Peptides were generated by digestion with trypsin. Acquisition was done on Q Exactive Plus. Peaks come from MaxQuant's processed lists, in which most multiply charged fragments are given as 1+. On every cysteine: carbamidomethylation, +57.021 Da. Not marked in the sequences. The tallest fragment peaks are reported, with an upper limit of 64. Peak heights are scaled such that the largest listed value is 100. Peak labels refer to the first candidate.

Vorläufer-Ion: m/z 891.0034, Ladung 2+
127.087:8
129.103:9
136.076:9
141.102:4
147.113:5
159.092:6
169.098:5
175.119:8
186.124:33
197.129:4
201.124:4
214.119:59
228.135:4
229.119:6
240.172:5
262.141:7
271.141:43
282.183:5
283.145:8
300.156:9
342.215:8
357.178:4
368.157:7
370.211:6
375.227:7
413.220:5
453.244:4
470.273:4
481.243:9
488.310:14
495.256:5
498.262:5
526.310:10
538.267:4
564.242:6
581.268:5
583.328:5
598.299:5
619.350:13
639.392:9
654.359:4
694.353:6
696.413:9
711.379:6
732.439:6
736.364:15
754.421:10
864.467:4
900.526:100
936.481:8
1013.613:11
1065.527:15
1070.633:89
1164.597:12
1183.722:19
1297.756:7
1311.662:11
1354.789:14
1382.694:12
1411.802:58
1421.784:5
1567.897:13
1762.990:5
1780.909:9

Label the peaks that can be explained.
y1 147.113, y2 262.141, y3 375.227, y4 488.310, y5 619.350, y6 732.439, y8 900.526, y9 1013.613, y10 1070.633, y11 1183.722, y12 1297.756, y13 1354.789, y14 1411.802, y16 1567.897, b2 214.119, b3 271.141, b4 370.211, b7 598.299, b8 711.379, y1-H2O 129.103, b7-NH3 581.268, b8-NH3 694.353, b10-NH3 864.467, a2 186.124, a4 342.215, PA-CO internal 141.102, PA internal 169.098, LD-CO internal 201.124, NI internal 228.135, LD internal 229.119, LPA internal 282.183, PALM internal 413.220, PALML internal 526.310, PALMLL internal 639.392

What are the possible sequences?
NVGVGGNIGLPALMLLDK
P(correct): 99%

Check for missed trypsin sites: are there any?
Zero missed sites.